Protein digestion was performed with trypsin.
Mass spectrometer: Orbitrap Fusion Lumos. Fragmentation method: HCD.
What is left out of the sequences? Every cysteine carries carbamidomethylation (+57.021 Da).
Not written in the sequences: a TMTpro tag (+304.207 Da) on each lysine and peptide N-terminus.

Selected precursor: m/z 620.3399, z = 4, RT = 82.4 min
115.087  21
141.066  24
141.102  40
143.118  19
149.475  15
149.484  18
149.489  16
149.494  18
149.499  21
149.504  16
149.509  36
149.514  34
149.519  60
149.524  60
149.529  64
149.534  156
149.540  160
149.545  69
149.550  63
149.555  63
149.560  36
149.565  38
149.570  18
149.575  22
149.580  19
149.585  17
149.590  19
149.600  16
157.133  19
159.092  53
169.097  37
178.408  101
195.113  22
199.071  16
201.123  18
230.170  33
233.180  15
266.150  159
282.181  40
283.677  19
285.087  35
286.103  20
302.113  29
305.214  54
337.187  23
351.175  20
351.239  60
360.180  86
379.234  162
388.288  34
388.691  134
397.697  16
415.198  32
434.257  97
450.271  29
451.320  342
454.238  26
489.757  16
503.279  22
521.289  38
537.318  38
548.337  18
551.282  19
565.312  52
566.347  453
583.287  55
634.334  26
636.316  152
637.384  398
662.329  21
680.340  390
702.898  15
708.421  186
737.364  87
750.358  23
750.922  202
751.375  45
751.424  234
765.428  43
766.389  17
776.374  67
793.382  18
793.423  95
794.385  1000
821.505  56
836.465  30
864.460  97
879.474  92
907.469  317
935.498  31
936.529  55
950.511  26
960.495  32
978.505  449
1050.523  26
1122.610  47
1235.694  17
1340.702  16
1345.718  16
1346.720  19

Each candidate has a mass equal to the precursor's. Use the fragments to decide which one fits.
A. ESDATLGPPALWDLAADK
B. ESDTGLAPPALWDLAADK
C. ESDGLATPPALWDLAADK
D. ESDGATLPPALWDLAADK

Candidate B: ESDTGLAPPALWDLAADK.

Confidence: very strong
Fragment ions:
- 141.102: AP-CO internal
- 159.092: immonium W
- 169.097: AP internal
- 195.113: PP internal
- 266.150: APP internal
- 282.181: LAP internal
- 283.677: y2++
- 302.113: WD internal
- 305.214: intact tag
- 337.187: APPA internal
- 379.234: LAPP internal
- 415.198: LWD internal
- 434.257: b1+
- 451.320: y1+
- 503.279: b2-H2O+
- 521.289: b2+
- 548.337: y2-H2O+
- 565.312: PPALW internal
- 566.347: y2+
- 583.287: PALWD internal
- 636.316: b3+
- 637.384: y3+
- 680.340: PPALWD internal
- 708.421: y4+
- 737.364: b4+
- 750.922: y11++
- 751.424: y11++ 13C
- 766.389: a5+
- 776.374: b5-H2O+
- 794.385: b5+
- 821.505: y5+
- 879.474: a6+
- 907.469: b6+
- 936.529: y6+
- 950.511: a7+
- 960.495: b7-H2O+
- 978.505: b7+
- 1122.610: y7+
- 1235.694: y8+